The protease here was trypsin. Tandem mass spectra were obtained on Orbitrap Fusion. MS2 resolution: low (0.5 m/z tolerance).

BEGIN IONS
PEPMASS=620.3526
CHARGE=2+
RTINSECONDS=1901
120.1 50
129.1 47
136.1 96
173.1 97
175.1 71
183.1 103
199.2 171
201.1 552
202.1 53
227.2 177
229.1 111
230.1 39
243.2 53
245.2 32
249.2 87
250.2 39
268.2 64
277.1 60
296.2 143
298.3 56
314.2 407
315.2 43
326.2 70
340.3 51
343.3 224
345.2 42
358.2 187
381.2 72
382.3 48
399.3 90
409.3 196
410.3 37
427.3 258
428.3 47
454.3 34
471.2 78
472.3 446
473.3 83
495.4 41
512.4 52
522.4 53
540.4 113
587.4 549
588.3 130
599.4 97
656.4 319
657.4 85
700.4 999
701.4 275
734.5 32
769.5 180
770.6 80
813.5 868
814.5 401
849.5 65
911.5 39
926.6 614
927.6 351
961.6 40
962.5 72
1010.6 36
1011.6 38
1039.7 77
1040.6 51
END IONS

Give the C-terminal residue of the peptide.
The residue is arginine (R).

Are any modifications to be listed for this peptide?
None.

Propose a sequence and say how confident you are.
EAILLLDEPAR (99%)

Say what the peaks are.
173.1: a2+ | 175.1: y1+ | 183.1: b2-H2O+ | 201.1: b2+ | 229.1: y2-NH3+ | 296.2: b3-H2O+ | 314.2: b3+ | 326.2: y3-NH3+ | 343.3: y3+ | 399.3: a4+ | 409.3: b4-H2O+ | 427.3: b4+ | 428.3: b4+ iso1 | 454.3: y4-H2O+ | 472.3: y4+ | 473.3: y4+ iso1 | 512.4: a5+ | 522.4: b5-H2O+ | 540.4: b5+ | 587.4: y5+ | 588.3: y5+ iso1 | 700.4: y6+ | 701.4: y6+ iso1 | 813.5: y7+ | 814.5: y7+ iso1 | 926.6: y8+ | 927.6: y8+ iso1 | 1039.7: y9+ | 1040.6: y9+ iso1

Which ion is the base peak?
That's y6+ at m/z 700.4, in other words the last 6 residues (LDEPAR), charge 1+.

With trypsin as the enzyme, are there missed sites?
Count: 0.

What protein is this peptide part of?
Endonuclease GajA/Old nuclease/RecF-like AAA domain-containing protein (Nmar_1398, A9A3N2), residues 378 to 388.